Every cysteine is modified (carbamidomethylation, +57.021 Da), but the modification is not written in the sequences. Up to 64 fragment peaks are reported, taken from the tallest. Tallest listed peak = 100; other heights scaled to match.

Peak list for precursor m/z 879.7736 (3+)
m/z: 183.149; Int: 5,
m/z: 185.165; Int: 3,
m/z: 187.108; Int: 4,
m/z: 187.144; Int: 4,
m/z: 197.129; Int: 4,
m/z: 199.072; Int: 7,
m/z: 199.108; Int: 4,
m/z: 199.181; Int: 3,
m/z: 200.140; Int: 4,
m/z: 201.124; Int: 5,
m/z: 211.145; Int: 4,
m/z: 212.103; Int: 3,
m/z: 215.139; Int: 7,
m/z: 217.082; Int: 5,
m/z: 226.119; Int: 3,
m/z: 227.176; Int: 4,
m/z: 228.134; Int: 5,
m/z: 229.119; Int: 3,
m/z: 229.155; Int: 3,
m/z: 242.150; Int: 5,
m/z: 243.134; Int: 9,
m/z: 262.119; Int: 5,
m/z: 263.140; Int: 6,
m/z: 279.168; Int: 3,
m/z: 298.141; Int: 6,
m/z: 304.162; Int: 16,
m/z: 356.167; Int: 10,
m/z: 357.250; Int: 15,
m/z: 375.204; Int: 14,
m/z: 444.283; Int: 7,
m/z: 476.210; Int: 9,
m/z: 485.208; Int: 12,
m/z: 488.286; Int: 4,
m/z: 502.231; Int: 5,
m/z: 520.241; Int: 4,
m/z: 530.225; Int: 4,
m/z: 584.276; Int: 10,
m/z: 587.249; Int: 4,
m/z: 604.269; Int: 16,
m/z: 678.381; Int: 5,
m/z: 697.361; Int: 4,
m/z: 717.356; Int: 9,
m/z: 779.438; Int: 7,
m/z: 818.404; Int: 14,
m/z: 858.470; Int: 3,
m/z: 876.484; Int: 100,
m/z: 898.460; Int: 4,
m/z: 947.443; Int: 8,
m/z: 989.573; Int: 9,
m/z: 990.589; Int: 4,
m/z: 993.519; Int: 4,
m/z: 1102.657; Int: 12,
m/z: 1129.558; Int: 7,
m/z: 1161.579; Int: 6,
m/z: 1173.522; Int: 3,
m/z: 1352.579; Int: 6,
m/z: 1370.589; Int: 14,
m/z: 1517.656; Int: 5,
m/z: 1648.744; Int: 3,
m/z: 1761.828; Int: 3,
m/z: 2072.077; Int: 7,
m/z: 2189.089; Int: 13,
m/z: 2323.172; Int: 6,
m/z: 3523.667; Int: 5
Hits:
1. ESVSYLESQQNTFLIPTSFSPLK with a sodium ion in place of a proton (+21.982 Da) (unlocalised) (90%)
Protein: Protein NipSnap homolog 3B (Nipsnap3b, Q9CQE1)
Position in protein: 225-247
Species: Mus musculus
Measured neutral mass: 2636.299 Da
Fragment annotation:
ion	m/z
y3	357.250
y4	444.283
y6	678.381
y7	779.438
y8	876.484
y9	989.573
y10	1102.657
y18	2072.077
y20^2	1161.579
b2	217.082
b10	1173.522
b14	1648.744
b15	1761.828
y8-H2O	858.470
b2-H2O	199.072
b3-H2O	298.141
b12-H2O	1370.589
b13-H2O	1517.656
IP-CO internal	183.149
SV internal	187.108
PT internal	199.108
LI-CO internal	199.181
IP internal	211.145
LI internal	227.176
PTSFS internal	520.241

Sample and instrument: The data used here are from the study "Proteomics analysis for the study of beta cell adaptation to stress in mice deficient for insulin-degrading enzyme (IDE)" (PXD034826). The biological source of the sample is Mus musculus. The study asks how deficiency of insulin-degrading enzyme (IDE) affects protein homeostasis and the unfolded protein response in pancreatic beta cells. Islets from three IDE knockout and three wild-type non-obese diabetic (NOD) mice were compared by label-free proteomics, each sample injected three times. The sample: strain: NOD; material: pancreatic islets. Peptides were produced with trypsin as the protease. The instrument used was timsTOF. The software merged each recognised isotope cluster into one peak at charge 1.